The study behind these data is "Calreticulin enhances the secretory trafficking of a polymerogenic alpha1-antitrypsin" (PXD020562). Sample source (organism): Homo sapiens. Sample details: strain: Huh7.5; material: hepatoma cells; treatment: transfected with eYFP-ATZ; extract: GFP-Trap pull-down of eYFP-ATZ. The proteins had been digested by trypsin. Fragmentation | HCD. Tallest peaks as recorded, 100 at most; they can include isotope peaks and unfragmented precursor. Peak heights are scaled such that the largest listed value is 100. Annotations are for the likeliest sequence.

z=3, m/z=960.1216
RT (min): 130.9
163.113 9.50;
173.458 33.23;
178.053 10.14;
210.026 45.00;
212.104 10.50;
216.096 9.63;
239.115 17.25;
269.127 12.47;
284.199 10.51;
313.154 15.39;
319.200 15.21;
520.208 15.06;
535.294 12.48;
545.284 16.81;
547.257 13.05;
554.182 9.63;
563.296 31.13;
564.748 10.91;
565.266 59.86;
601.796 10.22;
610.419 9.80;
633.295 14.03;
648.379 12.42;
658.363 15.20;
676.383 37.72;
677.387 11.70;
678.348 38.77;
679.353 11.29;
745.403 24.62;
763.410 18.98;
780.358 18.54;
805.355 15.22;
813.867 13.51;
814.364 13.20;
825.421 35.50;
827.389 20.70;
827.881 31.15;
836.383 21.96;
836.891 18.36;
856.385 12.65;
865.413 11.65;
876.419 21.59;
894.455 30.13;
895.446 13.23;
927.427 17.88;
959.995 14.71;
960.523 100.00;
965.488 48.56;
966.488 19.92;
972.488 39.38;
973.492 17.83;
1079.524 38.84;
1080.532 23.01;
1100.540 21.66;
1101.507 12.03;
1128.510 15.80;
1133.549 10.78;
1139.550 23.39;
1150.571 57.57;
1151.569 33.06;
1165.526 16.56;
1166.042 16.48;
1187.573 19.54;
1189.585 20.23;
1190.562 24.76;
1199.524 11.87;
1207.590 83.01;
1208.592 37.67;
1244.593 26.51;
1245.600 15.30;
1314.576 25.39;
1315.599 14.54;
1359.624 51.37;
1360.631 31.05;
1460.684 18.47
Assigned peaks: -
Matches: not identified